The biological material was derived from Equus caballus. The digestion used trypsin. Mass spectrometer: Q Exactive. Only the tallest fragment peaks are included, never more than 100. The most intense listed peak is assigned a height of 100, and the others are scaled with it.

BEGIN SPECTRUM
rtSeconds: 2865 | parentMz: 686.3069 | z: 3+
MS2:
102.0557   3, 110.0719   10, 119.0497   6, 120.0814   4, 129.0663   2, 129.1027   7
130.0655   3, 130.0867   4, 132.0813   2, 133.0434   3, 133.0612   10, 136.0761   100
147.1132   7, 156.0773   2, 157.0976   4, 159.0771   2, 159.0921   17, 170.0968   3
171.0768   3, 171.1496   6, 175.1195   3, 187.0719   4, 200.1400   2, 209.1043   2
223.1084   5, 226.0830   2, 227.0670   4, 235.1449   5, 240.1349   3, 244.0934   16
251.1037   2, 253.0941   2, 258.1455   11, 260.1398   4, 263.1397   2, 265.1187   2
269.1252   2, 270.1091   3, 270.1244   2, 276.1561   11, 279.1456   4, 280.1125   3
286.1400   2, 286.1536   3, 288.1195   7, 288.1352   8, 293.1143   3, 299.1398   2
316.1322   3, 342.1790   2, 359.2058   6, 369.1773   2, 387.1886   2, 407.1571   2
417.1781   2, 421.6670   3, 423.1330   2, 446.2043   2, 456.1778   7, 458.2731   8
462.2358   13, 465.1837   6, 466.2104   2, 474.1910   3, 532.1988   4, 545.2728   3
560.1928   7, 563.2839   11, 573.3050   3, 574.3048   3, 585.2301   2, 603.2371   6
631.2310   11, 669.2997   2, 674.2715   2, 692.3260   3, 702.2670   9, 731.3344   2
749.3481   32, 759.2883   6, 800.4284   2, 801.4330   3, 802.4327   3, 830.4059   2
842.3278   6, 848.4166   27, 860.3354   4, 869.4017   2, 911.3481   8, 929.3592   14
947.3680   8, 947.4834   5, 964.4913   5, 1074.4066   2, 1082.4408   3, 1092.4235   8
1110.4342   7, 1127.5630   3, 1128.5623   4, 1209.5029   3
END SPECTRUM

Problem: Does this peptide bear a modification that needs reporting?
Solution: Yes, the peptide is modified: carbamidomethylation on C1.

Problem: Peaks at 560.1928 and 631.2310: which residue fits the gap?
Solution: The distance between the peaks is 71.0382, which fits the residue mass of alanine (A), 71.0371.

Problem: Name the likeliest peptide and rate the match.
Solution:
  C[Carbamidomethyl]FDHAAGTSYVVGETWEK, probability 99%

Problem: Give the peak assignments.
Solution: 102.0557: imm E; 110.0719: imm H; 120.0814: imm F; 129.0663: internal AG; 129.1027: y1-18; 130.0867: y1-17; 133.0434: a1; 136.0761: imm Y; 147.1132: y1; 157.0976: internal VG; 159.0771: internal GT; 159.0921: imm W; 187.0719: internal GE; 209.1043: internal HA; 223.1084: y3-17^2; 235.1449: internal YV-28; 251.1037: internal SY; 253.0941: internal DH; 258.1455: y2-18; 260.1398: internal TW-28; 263.1397: internal YV; 270.1091: internal GET-18; 270.1244: internal TW-18; 276.1561: y2; 280.1125: a2; 286.1400: internal VGE; 288.1195: internal GET; 288.1352: internal TW; 316.1322: internal WE; 387.1886: internal VGET; 417.1781: internal ETW; 421.6670: b8-18^2; 423.1330: b3; 462.2358: y3; 465.1837: b9-18^2; 474.1910: b9^2; 532.1988: a4; 545.2728: y4-18; 560.1928: b4; 563.2839: y4; 603.2371: a5; 631.2310: b5; 674.2715: a6; 692.3260: y5; 702.2670: b6; 731.3344: y6-18; 749.3481: y6; 759.2883: b7; 830.4059: y7-18; 842.3278: b8-18; 848.4166: y7; 860.3354: b8; 929.3592: b9-18; 947.3680: b9; 947.4834: y8; 1082.4408: a10; 1092.4235: b10-18; 1110.4342: b10; 1209.5029: b11

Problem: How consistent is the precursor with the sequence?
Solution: The calculated m/z equals 686.3072; accordingly, the error equals -0.4 ppm.

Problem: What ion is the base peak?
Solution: m/z 136.0761 represents imm Y, namely the immonium ion of tyrosine.

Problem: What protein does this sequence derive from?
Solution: Fibronectin (FN1, Q28377), residues 186 to 203.